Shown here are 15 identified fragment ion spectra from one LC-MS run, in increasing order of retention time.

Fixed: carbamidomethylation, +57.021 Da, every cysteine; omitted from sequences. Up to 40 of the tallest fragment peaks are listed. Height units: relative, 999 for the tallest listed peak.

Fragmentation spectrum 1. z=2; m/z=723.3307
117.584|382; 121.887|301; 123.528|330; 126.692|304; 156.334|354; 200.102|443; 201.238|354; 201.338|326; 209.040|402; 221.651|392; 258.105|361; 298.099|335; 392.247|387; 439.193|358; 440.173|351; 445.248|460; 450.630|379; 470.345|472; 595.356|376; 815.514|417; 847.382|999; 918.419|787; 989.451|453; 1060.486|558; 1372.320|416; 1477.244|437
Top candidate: QEGAAAASAEDAAQR (prob. 90%)
Calculated mass: 1444.6542 Da; Source protein: Nitrogen regulation protein B (NITMOv2_3971, A0A0K2GHC1); Residues: 22-36; Order taken from the database: Q1-E2, G3-A4, S8-D11, A12-R15
Peak annotations:
200.102  internal AQ
258.105  b2
298.099  b3-NH3
439.193  b5-H2O
440.173  b5-NH3
445.248  y4
847.382  y8
918.419  y9
989.451  y10
1060.486  y11

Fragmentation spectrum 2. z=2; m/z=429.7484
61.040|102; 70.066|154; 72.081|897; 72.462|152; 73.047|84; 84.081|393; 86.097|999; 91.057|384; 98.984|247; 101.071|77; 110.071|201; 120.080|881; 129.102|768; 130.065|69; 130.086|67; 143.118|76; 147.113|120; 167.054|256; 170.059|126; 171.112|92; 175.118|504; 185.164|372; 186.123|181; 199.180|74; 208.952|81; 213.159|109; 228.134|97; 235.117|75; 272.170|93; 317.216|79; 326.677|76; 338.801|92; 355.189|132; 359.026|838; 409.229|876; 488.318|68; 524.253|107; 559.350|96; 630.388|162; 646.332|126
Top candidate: LVEAEGLK (prob. 85%)
Calculated mass: 857.4858 Da; Source protein: Glutamate--tRNA ligase (gltX, A0A0K2GIC9); Residues: 417-424; Order taken from the database: L1-V2, E3-E5, G6-L7
Peak annotations:
72.081  V immonium
84.081  K-NH3 immonium
86.097  L/I immonium
129.102  y1-H2O
130.086  y1-NH3
147.113  y1
185.164  a2
213.159  b2
317.216  y3
646.332  y6

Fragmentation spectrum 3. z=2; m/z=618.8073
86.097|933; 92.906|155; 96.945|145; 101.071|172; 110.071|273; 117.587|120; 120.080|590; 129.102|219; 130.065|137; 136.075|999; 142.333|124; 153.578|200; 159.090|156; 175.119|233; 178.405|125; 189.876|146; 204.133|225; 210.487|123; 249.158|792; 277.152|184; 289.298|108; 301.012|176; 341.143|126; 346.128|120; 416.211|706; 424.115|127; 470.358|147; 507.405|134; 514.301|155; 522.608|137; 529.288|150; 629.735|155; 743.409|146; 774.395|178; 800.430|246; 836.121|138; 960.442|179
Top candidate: LYADTGSLPDGK (prob. 90%)
Calculated mass: 1235.6034 Da; Source protein: sulfate adenylyltransferase (cysNC, A0A0K2G723); Residues: 33-44; Order taken from the database: L1-Y2, A3-D4, T5-L8, P9-D10, G11-K12
Peak annotations:
86.097  L/I immonium
129.102  y1-H2O
136.075  Y immonium
204.133  y2
249.158  a2
277.152  b2
416.211  y4
774.395  y8

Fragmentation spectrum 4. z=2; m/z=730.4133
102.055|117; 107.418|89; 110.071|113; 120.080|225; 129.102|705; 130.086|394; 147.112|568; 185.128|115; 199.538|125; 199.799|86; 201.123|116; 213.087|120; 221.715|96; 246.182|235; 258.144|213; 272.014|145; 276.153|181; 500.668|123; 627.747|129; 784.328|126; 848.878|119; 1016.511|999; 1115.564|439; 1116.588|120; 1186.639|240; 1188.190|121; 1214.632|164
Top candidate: RIIAFENGDVVVK (prob. 90%)
Calculated mass: 1458.8195 Da; Source protein: DUF3386 family protein (NITMOv2_2388, A0A0K2GCX5); Residues: 202-214; Order taken from the database: R1-D9
Peak annotations:
102.055  E immonium
120.080  F immonium
129.102  y1-H2O
130.086  y1-NH3
147.112  y1
185.128  internal IA
246.182  y2
1016.511  b9
1115.564  b10
1214.632  b11

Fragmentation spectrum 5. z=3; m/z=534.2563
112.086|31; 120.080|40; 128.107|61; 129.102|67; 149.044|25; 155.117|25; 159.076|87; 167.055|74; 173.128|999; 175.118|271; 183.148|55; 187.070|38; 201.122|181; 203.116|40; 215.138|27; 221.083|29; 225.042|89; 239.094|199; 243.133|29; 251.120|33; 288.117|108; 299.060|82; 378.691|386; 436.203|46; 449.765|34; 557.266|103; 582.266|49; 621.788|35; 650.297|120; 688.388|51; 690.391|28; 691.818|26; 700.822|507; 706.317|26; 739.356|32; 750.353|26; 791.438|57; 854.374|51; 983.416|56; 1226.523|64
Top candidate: TVTGELEDYRFDR (prob. 99%)
Calculated mass: 1599.7529 Da; Source protein: Valine--tRNA ligase (valS, A0A0K2GDE5); Residues: 650-662; Order taken from the database: L6-E7, Y9-D12
Peak annotations:
112.086  R-NH3 immonium
120.080  F immonium
159.076  internal TG
173.128  a2
175.118  y1
187.070  internal GE
201.122  b2
215.138  internal EL-CO
243.133  internal EL
288.117  internal TGE
378.691  y5++
436.203  y6++
557.266  y8++
582.266  internal DYRF
621.788  y9++
650.297  y10++
691.818  y11-H2O++
700.822  y11++
750.353  y12++
854.374  y6-NH3
983.416  y7-NH3

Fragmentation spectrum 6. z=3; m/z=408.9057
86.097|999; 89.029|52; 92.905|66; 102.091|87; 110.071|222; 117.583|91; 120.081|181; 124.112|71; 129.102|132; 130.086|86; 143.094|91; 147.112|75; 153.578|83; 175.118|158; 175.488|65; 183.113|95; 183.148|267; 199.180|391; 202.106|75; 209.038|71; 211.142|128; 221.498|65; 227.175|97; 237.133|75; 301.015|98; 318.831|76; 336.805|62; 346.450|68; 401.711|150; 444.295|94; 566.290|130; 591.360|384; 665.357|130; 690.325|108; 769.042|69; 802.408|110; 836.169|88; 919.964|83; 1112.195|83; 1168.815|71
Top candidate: LPLVHVDLYR (prob. 99%)
Calculated mass: 1223.7026 Da; Source protein: tRNA threonylcarbamoyladenosine biosynthesis protein TsaE (NITMOv2_4472, A0A0K2GIT3); Residues: 99-108; Order taken from the database: L1-P2, L3-V4, D7-Y9
Peak annotations:
86.097  L/I immonium
110.071  H immonium
175.118  y1
183.148  a2
211.142  b2
237.133  internal VH
401.711  y6++
566.290  y4
665.357  y5
802.408  y6

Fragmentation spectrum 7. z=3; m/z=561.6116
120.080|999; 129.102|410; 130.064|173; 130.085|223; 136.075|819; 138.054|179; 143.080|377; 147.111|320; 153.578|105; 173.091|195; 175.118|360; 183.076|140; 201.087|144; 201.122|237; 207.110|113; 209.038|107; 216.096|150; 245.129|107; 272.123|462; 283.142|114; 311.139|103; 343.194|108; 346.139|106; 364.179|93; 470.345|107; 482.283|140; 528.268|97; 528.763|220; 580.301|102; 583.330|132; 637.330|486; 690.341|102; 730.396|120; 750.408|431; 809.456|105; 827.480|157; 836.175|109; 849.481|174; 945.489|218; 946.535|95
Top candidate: EAYFVQSQFTHGLR (prob. 90%)
Calculated mass: 1681.8213 Da; Source protein: Pentapeptide repeat-containing protein (NITMOv2_1338, A0A0K2G9W8); Residues: 181-194; Order taken from the database: E1-A2, Y3-Q6, S7-Q8, H11-L13
Peak annotations:
120.080  F immonium
136.075  Y immonium
173.091  a2
175.118  y1
183.076  b2-H2O
201.087  b2
216.096  internal QS
283.142  internal YF-CO
311.139  internal YF
346.139  b3-H2O
482.283  y4
528.268  y9-H2O++
528.763  y9-NH3++
583.330  y5
730.396  y6
945.489  y8
Another precursor seems to contribute: AAEVLGYLER/2 at m/z 560.80, with b2 143.080, b3 272.123, y5 637.330, y6 750.408, y7 849.481

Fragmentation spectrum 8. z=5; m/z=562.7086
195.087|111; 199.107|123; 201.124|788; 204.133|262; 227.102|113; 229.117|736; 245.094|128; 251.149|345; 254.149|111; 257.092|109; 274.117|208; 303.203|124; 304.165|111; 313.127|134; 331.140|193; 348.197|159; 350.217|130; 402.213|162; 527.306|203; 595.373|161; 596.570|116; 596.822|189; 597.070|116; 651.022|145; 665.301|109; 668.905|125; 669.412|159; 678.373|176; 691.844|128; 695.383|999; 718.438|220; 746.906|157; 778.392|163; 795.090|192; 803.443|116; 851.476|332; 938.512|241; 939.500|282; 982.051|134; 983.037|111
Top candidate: VEVVPEGHMLLIHNIDRPGVIGMVGK (prob. 90%)
Calculated mass: 2808.5143 Da; Source protein: D-3-phosphoglycerate dehydrogenase (serA, A0A0K2GHQ9); Residues: 450-475; Order taken from the database: V1-E2, P5-H8, M9-L11, N14-M23, G25-K26
Peak annotations:
201.124  a2
204.133  y2
229.117  b2
254.149  internal PGV
303.203  y3
665.301  internal PEGHML
678.373  y13++
746.906  y14++
795.090  y22+++
803.443  y15++
851.476  y16-NH3++
982.051  y18++

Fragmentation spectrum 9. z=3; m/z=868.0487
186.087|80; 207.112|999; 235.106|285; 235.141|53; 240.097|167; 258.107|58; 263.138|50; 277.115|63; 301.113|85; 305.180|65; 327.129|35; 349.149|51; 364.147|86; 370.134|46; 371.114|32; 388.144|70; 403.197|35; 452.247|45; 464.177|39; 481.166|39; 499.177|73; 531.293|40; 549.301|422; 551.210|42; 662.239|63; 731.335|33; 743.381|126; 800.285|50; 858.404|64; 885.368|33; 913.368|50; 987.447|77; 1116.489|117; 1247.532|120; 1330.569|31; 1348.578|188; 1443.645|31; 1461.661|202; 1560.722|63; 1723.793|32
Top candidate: SFEQSDGQYVLTMEEDGHPFGTK (prob. 99%)
Calculated mass: 2601.1329 Da; Source protein: DUF3386 family protein (NITMOv2_2388, A0A0K2GCX5); Residues: 91-113; Order taken from the database: S1-F2, Q4-Q8, G17-H18, G21-K23
Peak annotations:
186.087  internal GQ
207.112  a2
235.106  b2
235.141  internal YV-CO
240.097  internal EQ-H2O
258.107  internal EQ
263.138  internal YV
277.115  internal FE
301.113  internal DGQ
305.180  y3
349.149  internal GQY
364.147  b3
388.144  internal QSDG
403.197  internal PFGT
452.247  y4
464.177  internal DGQY
531.293  y5-H2O
549.301  y5
731.335  y13++
743.381  y7
858.404  y8
987.447  y9
1116.489  y10
1247.532  y11
1330.569  y12-H2O
1348.578  y12
1443.645  y13-H2O
1461.661  y13
1560.722  y14
1723.793  y15

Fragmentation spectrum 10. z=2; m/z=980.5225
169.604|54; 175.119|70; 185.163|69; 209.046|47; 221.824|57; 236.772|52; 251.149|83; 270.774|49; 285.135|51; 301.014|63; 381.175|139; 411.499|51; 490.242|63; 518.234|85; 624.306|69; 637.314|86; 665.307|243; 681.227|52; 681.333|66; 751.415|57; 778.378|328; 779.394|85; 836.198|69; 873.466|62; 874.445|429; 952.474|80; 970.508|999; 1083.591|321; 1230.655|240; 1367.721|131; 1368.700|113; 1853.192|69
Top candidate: VLPGPEHFLPPAAASMGIR (prob. 90%)
Calculated mass: 1959.0400 Da; Source protein: Pyruvate:ferredoxin oxidoreductase delta subunit (PorD) (porD, A0A0K2G8I3); Residues: 6-24; Order taken from the database: V1-L2, P3-E6, P11-I18
Peak annotations:
175.119  y1
185.163  a2
285.135  internal HF
381.175  internal PGPE
518.234  internal PGPEH
624.306  internal PEHFL
873.466  y9
874.445  y17++
970.508  y10
1083.591  y11
1230.655  y12
1367.721  y13

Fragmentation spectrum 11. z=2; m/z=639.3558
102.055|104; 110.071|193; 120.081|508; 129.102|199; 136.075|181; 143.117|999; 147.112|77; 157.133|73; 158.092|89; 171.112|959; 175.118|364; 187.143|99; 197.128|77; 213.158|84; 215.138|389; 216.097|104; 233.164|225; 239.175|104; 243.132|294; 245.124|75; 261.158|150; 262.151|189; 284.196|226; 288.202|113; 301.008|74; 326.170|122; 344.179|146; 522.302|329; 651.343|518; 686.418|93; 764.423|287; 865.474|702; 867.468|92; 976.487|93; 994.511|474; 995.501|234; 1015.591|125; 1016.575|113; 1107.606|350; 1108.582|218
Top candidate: AVLETIEFLSR (prob. 99%)
Calculated mass: 1276.7027 Da; Source protein: Glycogen synthase (glgA, A0A0K2GFS6); Residues: 130-140; Order taken from the database: A1-V2, F8-L9
Peak annotations:
102.055  E immonium
120.081  F immonium
143.117  a2
158.092  y1-NH3
171.112  b2
175.118  y1
187.143  internal TI-CO
197.128  internal TI-H2O
213.158  internal VL
215.138  internal TI
233.164  internal FL-CO
243.132  internal LE
245.124  y2-NH3
261.158  internal FL
262.151  y2
284.196  b3
326.170  y5++
344.179  internal LET
522.302  y4
651.343  y5
764.423  y6
865.474  y7
994.511  y8
1016.575  b9
1107.606  y9

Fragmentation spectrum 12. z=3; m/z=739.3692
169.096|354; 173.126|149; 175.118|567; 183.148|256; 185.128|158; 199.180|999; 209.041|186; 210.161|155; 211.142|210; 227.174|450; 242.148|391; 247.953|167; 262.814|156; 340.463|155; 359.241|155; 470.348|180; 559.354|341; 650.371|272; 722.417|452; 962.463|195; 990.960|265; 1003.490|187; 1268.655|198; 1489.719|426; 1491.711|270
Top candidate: LLYEAHPGDYATYYSLALR (prob. 90%)
Calculated mass: 2215.0950 Da; Source protein: Polymerase beta nucleotidyltransferase domain-containing protein (NITMOv2_2741, A0A0K2GDX1); Residues: 94-112; Order taken from the database: Y3-H6, P7-Y13, S15-L16, A17-L18
Peak annotations:
175.118  y1
185.128  internal LA
199.180  a2
227.174  b2
359.241  y3
559.354  y5
722.417  y6
1489.719  y13

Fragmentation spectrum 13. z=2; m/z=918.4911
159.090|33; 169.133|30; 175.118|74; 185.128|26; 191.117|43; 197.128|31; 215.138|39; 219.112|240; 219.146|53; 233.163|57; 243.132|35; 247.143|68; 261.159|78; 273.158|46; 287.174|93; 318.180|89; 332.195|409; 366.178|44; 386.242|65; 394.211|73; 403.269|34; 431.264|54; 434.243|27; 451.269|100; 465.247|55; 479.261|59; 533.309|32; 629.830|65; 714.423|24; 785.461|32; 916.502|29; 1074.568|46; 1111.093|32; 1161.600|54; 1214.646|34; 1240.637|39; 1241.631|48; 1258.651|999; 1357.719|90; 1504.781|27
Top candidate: FALFVPSGTMANQLAIR (prob. 99%)
Calculated mass: 1834.9764 Da; Source protein: L-allo-threonine aldolase (ltaA, A0A0K2GAZ3); Residues: 51-67; Order taken from the database: F1-A2, G8-T9, N12-I16
Peak annotations:
169.133  internal VP-CO
175.118  y1
185.128  internal AL
191.117  a2
197.128  internal VP
219.112  b2
219.146  internal FV-CO
233.163  internal LF-CO
247.143  internal FV
261.159  internal LF
332.195  b3
431.264  internal ALFV
451.269  a4
479.261  b4
629.830  y12++
714.423  y6
785.461  y7
916.502  y8
1074.568  y10
1161.600  y11
1240.637  y12-H2O
1241.631  y12-NH3
1258.651  y12
1357.719  y13
1504.781  y14

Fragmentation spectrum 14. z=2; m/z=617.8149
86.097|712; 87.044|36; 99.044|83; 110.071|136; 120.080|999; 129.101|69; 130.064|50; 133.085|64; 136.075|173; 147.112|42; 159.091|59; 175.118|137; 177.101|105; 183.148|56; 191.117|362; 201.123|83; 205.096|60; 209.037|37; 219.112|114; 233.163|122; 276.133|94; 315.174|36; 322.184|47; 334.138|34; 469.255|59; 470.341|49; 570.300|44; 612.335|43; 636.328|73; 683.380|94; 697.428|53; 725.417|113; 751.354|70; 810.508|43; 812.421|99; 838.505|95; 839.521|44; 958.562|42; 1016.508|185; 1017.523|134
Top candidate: AFGFELTFFR (prob. 99%)
Calculated mass: 1233.6182 Da; Source protein: AttH domain-containing protein (NITMOv2_0465, A0A0K2G7H1); Residues: 90-99; Order taken from the database: A1-F2
Peak annotations:
86.097  L/I immonium
120.080  F immonium
175.118  y1
177.101  internal FG-CO
191.117  a2
205.096  internal FG
219.112  b2
276.133  b3
322.184  y2
334.138  internal GFE
469.255  y3
570.300  y4
683.380  y5
812.421  y6
1016.508  y8

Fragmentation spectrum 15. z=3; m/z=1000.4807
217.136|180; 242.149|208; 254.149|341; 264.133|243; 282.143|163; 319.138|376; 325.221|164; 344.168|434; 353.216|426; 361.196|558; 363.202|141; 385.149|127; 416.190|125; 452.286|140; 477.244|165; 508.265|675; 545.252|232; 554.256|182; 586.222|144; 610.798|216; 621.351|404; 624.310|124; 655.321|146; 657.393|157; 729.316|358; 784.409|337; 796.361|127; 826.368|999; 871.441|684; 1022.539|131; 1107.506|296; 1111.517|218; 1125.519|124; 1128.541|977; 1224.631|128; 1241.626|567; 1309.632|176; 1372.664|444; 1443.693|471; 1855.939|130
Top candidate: GFNPPPANFSDPTTIAMLQESYLFWR (prob. 90%)
Calculated mass: 2998.4324 Da; Source protein: Putative Cytochrome c (NITMOv2_0739, A0A0K2G8B3); Residues: 164-189; Order taken from the database: G1-N3, P5-D11, P12-I15, Q19-E20, W25-R26
Peak annotations:
242.149  internal LQ
319.138  b3
344.168  y2-NH3
361.196  y2
363.202  internal PPPA
416.190  b4
477.244  internal PPPAN
508.265  y3
621.351  y4
624.310  internal PPPANF
784.409  y5
871.441  y6
1111.517  y8-NH3
1128.541  y8
1241.626  y9
1372.664  y10
1443.693  y11
1855.939  y15

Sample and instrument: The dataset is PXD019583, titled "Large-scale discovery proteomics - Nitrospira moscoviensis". Sample source (organism): Nitrospira moscoviensis. Conditions of this sample: run type: fraction series; strain: M-1; genome: NZ_CP011801.1; material: cells; medium: NOB mineral salts medium with nitrite; setting: membrane bioreactor, steady state; extract: soluble protein fraction, high pH reversed-phase fractionated; fraction: high pH fraction 8. The proteins were cleaved with trypsin. Note that the instrument was Q Exactive.